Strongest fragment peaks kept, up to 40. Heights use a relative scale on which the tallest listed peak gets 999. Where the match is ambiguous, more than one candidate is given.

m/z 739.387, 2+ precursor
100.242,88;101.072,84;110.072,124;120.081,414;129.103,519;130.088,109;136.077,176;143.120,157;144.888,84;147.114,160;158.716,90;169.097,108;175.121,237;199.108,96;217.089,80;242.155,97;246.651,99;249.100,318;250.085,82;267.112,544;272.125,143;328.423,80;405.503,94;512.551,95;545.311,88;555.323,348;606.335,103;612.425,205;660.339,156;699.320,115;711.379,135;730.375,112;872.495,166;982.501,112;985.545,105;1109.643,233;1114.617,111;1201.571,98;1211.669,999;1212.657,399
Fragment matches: y1 (175.121), y5 (545.311), y6 (660.339), y8 (872.495), y10 (1114.617), y11 (1211.669), y11 2+ (606.335), b2 (267.112), b2-H2O (249.100), H immonium (110.072)
Match: EHPEIVLDALGER
Confidence: 90%
Mods: none | Chemical formula: C64H104N18O22 | Theoretical neutral mass: 1476.7573 Da | Matched intensity: 38% | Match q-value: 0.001 | Precursor neutral mass: 1476.759 Da | Stretches of unproven order: E1-H2, E4-I5, V6-L7, A9-E12

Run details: Experimental condition: material: cells; genotype: wild type; treatment: electron donor: ethanol; dose: 20 mM; medium: sulfate basal medium with cobalt and vitamin B12; time: mid-exponential phase. Peptides were produced with trypsin as the protease. The instrument was Orbitrap Exploris 480, and the fragmentation method was HCD.